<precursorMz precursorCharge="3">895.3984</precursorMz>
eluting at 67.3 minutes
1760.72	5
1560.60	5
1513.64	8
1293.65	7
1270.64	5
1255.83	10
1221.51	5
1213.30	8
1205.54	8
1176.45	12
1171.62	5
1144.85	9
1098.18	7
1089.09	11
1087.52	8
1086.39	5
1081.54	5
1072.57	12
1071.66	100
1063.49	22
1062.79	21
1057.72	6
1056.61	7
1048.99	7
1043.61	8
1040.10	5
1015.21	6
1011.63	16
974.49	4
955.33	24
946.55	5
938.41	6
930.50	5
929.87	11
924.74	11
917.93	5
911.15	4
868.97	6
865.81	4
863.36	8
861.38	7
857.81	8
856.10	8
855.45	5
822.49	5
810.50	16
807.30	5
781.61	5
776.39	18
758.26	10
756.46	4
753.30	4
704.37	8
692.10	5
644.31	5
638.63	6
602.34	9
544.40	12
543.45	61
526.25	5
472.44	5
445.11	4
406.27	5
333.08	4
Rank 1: W[Dioxidation]SGQTAIC[Carbamidomethyl]DNGAGYC[Carbamidomethyl]SNPGIPIGTR (doubtful, 35%) or other (leaning, 65%)
Peak labels:
543.45,y5
810.50,y8
924.74,y9
1011.63,y10
1171.62,y11
955.33,y18^2+
776.39,b7
1293.65,b12
1513.64,b14
1760.72,b16
1071.66,b20^2+
1176.45,b22^2+
1255.83,b24^2+
544.40,y5 13C

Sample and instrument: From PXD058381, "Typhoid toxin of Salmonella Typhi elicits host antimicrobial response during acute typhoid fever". The sample derives from Homo sapiens. Recorded for this sample: material: blood plasma, immunodepleted of 14 abundant proteins. The peptides result from digestion with trypsin. The mass spectrometer used was LTQ Orbitrap Elite, with CID as the fragmentation method. Low-resolution MS/MS; allow 0.5 m/z on fragment masses.